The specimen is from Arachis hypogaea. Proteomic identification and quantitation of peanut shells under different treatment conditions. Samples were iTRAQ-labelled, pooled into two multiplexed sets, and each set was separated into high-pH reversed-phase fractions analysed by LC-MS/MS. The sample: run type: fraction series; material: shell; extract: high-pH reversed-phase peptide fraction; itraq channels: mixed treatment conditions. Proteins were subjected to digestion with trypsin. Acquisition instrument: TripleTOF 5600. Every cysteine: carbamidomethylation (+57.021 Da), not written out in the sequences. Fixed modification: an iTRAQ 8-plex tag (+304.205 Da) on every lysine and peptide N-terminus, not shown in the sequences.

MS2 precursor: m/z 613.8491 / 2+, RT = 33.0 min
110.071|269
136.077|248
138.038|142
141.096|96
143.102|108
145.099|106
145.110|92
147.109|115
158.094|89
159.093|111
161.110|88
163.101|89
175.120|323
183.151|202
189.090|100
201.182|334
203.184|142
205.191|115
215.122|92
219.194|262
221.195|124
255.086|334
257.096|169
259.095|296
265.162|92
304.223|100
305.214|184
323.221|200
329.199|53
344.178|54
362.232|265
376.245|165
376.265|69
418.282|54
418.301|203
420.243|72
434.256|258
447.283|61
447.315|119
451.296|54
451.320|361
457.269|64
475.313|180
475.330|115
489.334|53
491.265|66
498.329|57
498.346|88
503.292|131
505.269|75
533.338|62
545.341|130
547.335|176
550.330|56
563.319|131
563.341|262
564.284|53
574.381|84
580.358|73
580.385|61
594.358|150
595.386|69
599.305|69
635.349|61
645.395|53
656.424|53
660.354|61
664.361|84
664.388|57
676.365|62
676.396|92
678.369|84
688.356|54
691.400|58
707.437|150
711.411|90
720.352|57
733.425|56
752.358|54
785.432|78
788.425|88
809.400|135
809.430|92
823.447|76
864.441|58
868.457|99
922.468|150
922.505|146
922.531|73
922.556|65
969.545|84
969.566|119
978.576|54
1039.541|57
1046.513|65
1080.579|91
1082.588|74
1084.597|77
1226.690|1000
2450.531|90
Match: IMDFGLAR, probability 0.45; alternatively LMDFGLAR, probability 0.45
I/L variants: identical fragment masses.
Measured neutral mass: 1225.684 Da
Annotation, taking the likeliest candidate: {"y1-NH3+": 158.094, "y1+": 175.120, "tag ion": 305.214, "b1+": 418.301, "y5+": 563.319, "y6-H2O+": 660.354, "b3+": 664.361, "y6+": 678.369, "y7+": 809.400, "b5+": 868.457, "parent+": 1226.690}